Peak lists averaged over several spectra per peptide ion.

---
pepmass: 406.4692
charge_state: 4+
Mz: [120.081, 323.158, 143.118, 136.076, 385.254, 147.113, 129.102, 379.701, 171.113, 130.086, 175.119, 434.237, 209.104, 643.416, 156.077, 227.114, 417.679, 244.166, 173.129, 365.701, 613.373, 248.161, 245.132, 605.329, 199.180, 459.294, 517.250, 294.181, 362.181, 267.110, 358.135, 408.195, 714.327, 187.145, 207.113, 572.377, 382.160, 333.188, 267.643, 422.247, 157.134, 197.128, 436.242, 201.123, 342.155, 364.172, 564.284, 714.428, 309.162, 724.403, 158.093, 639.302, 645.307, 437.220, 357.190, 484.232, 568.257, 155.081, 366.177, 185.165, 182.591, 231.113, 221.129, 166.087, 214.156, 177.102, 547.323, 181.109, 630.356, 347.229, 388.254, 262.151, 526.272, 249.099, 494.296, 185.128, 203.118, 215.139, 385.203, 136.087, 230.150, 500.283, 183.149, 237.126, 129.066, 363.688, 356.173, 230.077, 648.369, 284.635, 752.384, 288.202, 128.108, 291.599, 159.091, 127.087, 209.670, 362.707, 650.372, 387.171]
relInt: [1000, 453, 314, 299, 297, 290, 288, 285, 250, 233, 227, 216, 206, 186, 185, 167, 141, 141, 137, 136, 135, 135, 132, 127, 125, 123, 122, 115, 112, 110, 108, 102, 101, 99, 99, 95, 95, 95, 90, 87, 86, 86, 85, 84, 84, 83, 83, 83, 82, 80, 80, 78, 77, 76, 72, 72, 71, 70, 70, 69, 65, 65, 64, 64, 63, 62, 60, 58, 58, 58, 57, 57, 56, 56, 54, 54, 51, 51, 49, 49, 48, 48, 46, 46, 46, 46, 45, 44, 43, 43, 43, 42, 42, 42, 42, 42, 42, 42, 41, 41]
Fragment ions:
156.08	y1 +H
227.11	y2 +A
364.17	y3 +H
182.59	y3^2
568.26	y5 +GF
284.64	y5^2
639.30	y6 +A
752.38	y7 +L
267.11	b2 +HE
517.25	b4 +IH
645.31	b5 +Q
323.16	b5^2
379.70	b6^2 +L
436.24	b7^2 +I
630.36	b11^2
209.10	y2-18
249.10	b2-18
362.18	b3-18
342.16	GFH internal
356.17	FHA internal
120.08	imm(F)
Hits:
  HEIHQLILAGFHAH (99%)
Mods: none; Formula: C75H111N23O18; Cleavages seen: 10 of 13; Protein: Miniconductance mechanosensitive channel MscM (mscM, P39285); Taxon: Escherichia coli; Order not shown by the fragments: H1-E2, I3-H4, G10-F11

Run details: Species sampled: Escherichia coli. Ions fragmented via HCD.